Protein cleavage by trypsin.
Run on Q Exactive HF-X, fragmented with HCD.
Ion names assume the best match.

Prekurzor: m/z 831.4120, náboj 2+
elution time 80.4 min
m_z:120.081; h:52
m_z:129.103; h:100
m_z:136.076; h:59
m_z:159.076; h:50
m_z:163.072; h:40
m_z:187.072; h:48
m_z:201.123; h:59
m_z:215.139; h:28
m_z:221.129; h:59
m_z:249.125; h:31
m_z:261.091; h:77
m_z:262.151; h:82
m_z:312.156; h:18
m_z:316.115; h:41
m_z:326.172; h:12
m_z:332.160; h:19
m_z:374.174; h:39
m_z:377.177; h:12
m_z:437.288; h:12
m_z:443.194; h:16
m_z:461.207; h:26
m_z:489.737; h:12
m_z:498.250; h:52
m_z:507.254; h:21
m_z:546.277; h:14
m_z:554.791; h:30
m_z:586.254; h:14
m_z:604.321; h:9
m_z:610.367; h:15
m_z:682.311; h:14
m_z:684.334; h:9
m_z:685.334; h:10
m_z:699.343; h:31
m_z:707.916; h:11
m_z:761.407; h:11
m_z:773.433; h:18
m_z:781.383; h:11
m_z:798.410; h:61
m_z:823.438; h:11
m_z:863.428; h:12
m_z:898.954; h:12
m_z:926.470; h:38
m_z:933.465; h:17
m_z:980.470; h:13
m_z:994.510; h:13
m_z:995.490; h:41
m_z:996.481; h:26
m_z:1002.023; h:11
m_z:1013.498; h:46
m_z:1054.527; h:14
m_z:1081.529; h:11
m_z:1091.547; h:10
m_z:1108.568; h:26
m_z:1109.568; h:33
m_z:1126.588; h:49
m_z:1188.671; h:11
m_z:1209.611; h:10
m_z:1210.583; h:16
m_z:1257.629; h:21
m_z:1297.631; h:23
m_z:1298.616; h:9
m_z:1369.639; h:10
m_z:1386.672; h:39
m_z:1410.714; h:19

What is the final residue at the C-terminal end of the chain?
Glycine, G.

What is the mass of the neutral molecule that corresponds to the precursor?
1660.809 Da, from (m/z − 1.00728) × 2.

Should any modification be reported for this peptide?
Negative.

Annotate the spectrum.
m/z 163.072: y2
m/z 374.174: internal IME
m/z 461.207: internal SIME
m/z 498.250: b9-H2O++
m/z 507.254: b9++
m/z 554.791: b10-H2O++
m/z 586.254: b5
m/z 682.311: b6-NH3
m/z 699.343: b6
m/z 781.383: b7-NH3
m/z 798.410: b7
m/z 926.470: b8
m/z 995.490: b9-H2O
m/z 996.481: b9-NH3
m/z 1013.498: b9
m/z 1108.568: b10-H2O
m/z 1109.568: b10-NH3
m/z 1126.588: b10
m/z 1257.629: b11
m/z 1369.639: b12-NH3
m/z 1386.672: b12

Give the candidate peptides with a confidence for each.
KNNNDLVQSIMELSG (secure, 99%)